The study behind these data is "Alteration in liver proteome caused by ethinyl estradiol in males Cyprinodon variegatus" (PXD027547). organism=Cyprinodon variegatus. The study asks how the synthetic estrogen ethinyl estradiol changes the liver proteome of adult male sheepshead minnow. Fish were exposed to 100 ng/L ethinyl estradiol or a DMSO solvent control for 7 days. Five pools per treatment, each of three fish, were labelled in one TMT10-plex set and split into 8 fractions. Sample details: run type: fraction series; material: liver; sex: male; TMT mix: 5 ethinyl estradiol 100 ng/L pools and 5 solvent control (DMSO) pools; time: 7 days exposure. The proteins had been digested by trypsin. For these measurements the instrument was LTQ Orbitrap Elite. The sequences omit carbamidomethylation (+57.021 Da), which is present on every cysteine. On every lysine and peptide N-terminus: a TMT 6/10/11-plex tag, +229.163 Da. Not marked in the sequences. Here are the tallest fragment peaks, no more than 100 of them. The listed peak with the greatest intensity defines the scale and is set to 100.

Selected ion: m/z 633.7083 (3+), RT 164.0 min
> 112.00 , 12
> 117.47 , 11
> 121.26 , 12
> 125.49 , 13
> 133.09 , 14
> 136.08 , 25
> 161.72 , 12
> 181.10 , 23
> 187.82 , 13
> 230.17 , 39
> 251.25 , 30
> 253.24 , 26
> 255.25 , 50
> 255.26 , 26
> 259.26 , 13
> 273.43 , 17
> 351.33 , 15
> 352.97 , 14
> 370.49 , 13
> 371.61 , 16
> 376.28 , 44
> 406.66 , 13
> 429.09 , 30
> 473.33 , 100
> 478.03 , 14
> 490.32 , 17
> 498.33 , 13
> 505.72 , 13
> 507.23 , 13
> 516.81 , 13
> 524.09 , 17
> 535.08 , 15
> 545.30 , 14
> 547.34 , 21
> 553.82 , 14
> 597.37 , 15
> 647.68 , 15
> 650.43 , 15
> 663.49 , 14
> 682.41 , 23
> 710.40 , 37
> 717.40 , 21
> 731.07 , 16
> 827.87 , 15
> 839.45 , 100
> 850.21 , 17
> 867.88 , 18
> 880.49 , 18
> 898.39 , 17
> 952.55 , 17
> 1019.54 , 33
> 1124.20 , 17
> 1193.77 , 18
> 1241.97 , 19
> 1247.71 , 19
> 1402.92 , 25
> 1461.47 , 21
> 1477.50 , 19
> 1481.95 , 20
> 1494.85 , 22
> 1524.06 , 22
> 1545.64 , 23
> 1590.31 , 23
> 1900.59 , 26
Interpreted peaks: 136.08 [immonium Y], 230.17 [cleaved tag], 376.28 [y1], 473.33 [y2], 490.32 [b2], 547.34 [b3], 682.41 [a4], 710.40 [b4], 839.45 [b5], 1019.54 [b7-H2O]
Rank 1: LFGYEPTILYPK
Est. probability: 98%
Molecular formula: C88[13C]8H145N15[15N]2O22
Monoisotopic mass: 1898.0959 Da
Bonds covered: 6 of 11
Species: Cyprinodon variegatus
Residues the ladder does not order: L1-F2, P6-Y10